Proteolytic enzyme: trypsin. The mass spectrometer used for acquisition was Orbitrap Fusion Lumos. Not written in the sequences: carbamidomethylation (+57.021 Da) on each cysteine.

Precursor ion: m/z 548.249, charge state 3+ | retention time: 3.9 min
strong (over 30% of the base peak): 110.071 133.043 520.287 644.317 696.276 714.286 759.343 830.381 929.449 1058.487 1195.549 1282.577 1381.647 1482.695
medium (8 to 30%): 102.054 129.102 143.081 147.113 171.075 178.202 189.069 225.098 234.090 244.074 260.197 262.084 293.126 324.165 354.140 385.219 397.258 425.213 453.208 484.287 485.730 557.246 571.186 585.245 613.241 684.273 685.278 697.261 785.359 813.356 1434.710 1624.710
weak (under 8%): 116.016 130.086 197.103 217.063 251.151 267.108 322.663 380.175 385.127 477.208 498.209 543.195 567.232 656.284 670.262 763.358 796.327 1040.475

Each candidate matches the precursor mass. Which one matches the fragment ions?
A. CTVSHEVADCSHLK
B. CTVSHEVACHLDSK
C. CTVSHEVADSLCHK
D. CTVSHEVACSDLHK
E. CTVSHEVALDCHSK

Select A (CTVSHEVADCSHLK). b and y ions matched: 20 for A, 15 for B, 17 for C, 16 for D and 15 for E.

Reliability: 0.99
Matched peaks: y7 = 830.381, b6 = 714.286, y8 = 929.449, y6 = 759.343, y11 = 1282.577, imm H = 110.071, y9 = 1058.487, y10 = 1195.549, y5 = 644.317, a1 = 133.043, y12 = 1381.647, y13 = 1482.695, b6-H2O = 696.276, a2 = 234.090, a5 = 557.246, int SH = 225.098, y2 = 260.197, b2 = 262.084, int SHE = 354.140, y4 = 484.287, int VSHE = 453.208, y1 = 147.113, a7 = 785.359, b7 = 813.356, b5 = 585.245, b5^2 = 293.126, y3 = 397.258, imm E = 102.054, b2-H2O = 244.074, int TVSH = 425.213, y1-H2O = 129.102, int VSH = 324.165, y6^2 = 380.175, y1-NH3 = 130.086, int CSHL = 498.209, int SH-CO = 197.103, b5-H2O = 567.232, int HE = 267.108, int HL = 251.151, y9-H2O = 1040.475, int CSH = 385.127, y5^2 = 322.663